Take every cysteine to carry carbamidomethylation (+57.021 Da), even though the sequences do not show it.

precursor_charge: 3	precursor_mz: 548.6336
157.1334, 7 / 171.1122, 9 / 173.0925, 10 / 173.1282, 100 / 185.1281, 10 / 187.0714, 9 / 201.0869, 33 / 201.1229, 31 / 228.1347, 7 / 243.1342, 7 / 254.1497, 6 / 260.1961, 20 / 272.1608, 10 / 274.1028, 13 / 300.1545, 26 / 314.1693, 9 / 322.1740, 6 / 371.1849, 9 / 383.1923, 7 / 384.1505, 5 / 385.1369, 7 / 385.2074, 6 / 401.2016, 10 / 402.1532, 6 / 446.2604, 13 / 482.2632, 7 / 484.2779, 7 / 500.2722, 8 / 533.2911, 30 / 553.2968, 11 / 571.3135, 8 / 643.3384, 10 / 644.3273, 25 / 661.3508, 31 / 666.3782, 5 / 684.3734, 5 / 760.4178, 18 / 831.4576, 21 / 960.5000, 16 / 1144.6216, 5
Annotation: 260.1961 (y2 +IK), 446.2604 (y4 +GE), 533.2911 (y5 +S), 661.3508 (y6 +Q), 760.4178 (y7 +V), 831.4576 (y8 +A), 960.5000 (y9 +E), 1144.6216 (y11 +AL), 201.1229 (b2 +SI), 272.1608 (b3 +A), 401.2016 (b4 +E), 500.2722 (b5 +V), 571.3135 (b6 +A), 643.3384 (y6-H2O), 644.3273 (y6-NH3), 322.1740 (y6-H2O^2), 254.1497 (b3-H2O), 383.1923 (b4-H2O), 482.2632 (b5-H2O), 553.2968 (b6-H2O), 666.3782 (b7-H2O), 173.1282 (a2), 157.1334 (internal-IA-CO), 171.1122 (internal-VA), 173.0925 (internal-AE-CO), 185.1281 (internal-IA), 187.0714 (internal-GE), 201.0869 (internal-AE), 228.1347 (internal-VQ), 243.1342 (internal-LE), 274.1028 (internal-SGE), 300.1545 (internal-AEV), 314.1693 (internal-IAE), 385.2074 (internal-ALEA)
Putative peptide: SIAEVALEAVQSGEIK (almost certain)
Modifications: none
Formula: C71H122N18O26
Calculated monoisotopic mass: 1642.8778 Da
Intensity explained: 93%
Bond coverage: 12 of 15
Protein match: Valine--tRNA ligase (valS, Q1LK19)
Organism: Cupriavidus metallidurans
Order not fixed by the main ion series: S1-I2, G13-E14, I15-K16

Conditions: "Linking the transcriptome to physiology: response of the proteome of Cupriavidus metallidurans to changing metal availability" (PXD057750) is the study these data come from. Organism: Cupriavidus metallidurans CH34. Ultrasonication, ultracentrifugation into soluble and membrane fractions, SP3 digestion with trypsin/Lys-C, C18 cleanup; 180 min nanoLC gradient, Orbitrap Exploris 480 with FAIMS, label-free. Conditions of this sample: medium: Tris-buffered mineral salt medium with sodium gluconate. Proteins were digested with trypsin. Instrument and fragmentation method: Orbitrap Exploris 480, HCD.